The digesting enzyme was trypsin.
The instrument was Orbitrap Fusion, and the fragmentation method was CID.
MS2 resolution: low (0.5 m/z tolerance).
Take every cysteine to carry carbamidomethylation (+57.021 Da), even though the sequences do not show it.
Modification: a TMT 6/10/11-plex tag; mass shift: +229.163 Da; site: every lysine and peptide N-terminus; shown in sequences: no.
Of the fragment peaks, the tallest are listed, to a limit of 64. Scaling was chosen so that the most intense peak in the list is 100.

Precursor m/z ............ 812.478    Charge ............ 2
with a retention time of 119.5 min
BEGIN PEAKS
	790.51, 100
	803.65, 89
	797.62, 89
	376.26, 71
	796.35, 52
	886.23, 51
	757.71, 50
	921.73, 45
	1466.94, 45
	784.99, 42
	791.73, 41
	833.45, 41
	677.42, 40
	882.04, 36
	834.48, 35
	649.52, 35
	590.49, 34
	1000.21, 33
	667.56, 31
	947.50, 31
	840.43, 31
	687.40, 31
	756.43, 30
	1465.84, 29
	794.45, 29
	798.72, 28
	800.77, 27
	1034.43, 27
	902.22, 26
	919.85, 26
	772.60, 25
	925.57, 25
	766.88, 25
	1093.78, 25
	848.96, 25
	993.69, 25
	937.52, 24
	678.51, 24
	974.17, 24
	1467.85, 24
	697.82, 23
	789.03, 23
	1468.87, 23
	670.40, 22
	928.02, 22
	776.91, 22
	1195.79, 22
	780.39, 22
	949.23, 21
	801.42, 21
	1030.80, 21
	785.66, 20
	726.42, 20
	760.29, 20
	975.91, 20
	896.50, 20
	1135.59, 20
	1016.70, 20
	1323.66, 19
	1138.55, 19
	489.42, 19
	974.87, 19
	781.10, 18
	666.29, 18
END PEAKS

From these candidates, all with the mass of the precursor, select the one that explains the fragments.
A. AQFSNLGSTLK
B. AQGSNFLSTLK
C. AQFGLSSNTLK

B
For the b and y ions, the match counts are 9 for A, 14 for B and 9 for C.

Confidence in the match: firm, 99%
What each peak is: {"y5": 790.51, "p-H2O^2": 803.65, "y1": 376.26, "y4": 677.42, "y3": 590.49, "b7": 947.50, "b5": 687.40, "b8": 1034.43, "y6": 937.52, "b5-NH3": 670.40, "y9": 1195.79, "b9": 1135.59, "y10": 1323.66, "y8": 1138.55, "y2": 489.42}